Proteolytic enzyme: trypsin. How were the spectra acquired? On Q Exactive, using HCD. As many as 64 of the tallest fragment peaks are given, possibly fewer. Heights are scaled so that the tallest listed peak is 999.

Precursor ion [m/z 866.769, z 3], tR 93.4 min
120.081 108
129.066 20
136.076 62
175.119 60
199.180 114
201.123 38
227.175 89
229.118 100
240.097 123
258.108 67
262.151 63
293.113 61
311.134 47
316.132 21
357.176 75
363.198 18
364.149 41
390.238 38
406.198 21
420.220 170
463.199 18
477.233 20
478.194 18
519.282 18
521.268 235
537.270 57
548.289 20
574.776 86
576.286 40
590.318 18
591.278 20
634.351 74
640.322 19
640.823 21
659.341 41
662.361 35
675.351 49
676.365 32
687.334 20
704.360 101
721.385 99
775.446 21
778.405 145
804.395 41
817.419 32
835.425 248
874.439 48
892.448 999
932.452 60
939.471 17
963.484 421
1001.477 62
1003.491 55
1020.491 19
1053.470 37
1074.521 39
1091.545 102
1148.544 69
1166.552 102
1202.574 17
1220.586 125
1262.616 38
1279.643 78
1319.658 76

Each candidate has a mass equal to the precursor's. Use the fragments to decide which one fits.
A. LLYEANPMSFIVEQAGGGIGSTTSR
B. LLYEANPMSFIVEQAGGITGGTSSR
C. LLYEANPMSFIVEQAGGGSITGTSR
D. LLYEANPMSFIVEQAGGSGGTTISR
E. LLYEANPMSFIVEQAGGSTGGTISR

C, peptide LLYEANPMSFIVEQAGGGSITGTSR. Matched b and y ions per candidate: 19 for A, 17 for B, 22 for C, 18 for D and 17 for E.

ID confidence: 0.99
Labelled peaks: 175.119 -> y1+, 262.151 -> y2+, 363.198 -> y3+, 420.220 -> y4+, 521.268 -> y5+, 634.351 -> y6+, 721.385 -> y7+, 778.405 -> y8+, 835.425 -> y9+, 892.448 -> y10+, 963.484 -> y11+, 1091.545 -> y12+, 1220.586 -> y13+, 1319.658 -> y14+, 227.175 -> b2+, 390.238 -> b3+, 519.282 -> b4+, 590.318 -> b5+, 704.360 -> b6+, 932.452 -> b8+, 1166.552 -> b10+, 1279.643 -> b11+, 817.419 -> y9-H2O+, 874.439 -> y10-H2O+, 1074.521 -> y12-NH3+, 537.270 -> y12-H2O++, 1202.574 -> y13-H2O+, 687.334 -> b6-NH3+, 1001.477 -> b9-H2O+, 1148.544 -> b10-H2O+, 1262.616 -> b11-NH3+, 199.180 -> a2+, 676.365 -> a6+, 129.066 -> internal AG, 201.123 -> internal SI, 229.118 -> internal VE, 240.097 -> internal EQ-H2O, 258.108 -> internal EQ, 293.113 -> internal YE, 316.132 -> internal PMS, 357.176 -> internal VEQ, 364.149 -> internal YEA, 406.198 -> internal LYE, 463.199 -> internal PMSF, 477.233 -> internal LYEA, 478.194 -> internal YEAN, 576.286 -> internal PMSFI, 675.351 -> internal PMSFIV, 120.081 -> imm(F), 136.076 -> imm(Y)